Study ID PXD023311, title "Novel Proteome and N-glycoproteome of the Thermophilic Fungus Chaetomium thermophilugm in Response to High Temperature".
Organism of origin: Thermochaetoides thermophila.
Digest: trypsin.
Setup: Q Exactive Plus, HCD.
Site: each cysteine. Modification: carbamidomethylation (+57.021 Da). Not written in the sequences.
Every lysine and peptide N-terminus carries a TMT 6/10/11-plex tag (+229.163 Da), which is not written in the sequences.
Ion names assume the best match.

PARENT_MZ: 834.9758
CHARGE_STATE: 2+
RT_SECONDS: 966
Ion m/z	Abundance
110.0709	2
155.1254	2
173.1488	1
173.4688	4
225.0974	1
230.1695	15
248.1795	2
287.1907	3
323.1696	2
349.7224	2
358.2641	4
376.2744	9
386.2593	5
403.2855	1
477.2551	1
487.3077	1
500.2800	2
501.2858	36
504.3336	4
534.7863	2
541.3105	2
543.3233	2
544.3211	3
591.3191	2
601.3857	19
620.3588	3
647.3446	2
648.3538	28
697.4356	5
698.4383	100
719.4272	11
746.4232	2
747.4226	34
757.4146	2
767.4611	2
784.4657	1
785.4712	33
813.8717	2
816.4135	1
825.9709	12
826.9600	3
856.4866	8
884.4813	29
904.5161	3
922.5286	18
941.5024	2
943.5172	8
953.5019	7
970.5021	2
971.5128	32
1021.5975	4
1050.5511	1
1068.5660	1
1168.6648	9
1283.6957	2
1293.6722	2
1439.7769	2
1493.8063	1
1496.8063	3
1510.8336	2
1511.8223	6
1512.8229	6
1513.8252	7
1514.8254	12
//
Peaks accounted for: 376.27 is y1 +K; 504.33 is y2 +Q; 601.39 is y3 +P; 698.44 is y4 +P; 785.47 is y5 +S; 922.53 is y6 +H; 1021.60 is y7 +V; 1168.66 is y8 +F; 1283.70 is y9 +D; 287.19 is b1 +G; 386.26 is b2 +V; 501.29 is b3 +D; 648.35 is b4 +F; 747.42 is b5 +V; 884.48 is b6 +H; 971.51 is b7 +S; 1068.57 is b8 +P; 534.79 is b8++; 1293.67 is b10 +PQ; 647.34 is b10++; 487.31 is y2-NH3; 767.46 is y5-H2O; 904.52 is y6-H2O; 953.50 is b7-H2O; 477.26 is b7-H2O++; 1050.55 is b8-H2O; 358.26 is a2; 620.36 is a4; 719.43 is a5; 856.49 is a6; 943.52 is a7; 825.97 is precursor-H2O++; 225.10 is int HS; 323.17 is int PPQ; 110.07 is H immonium; 230.17 is whole tag
Rank 1: GVDFVHSPPQK, 99%
Modifications: only the fixed ones
Precursor error: -1.8 ppm
From protein: Malate dehydrogenase (CTHT_0070260, G0SHJ7)
Location: 320-330
Observed mass: 1667.937 Da
Stretches of unproven order: none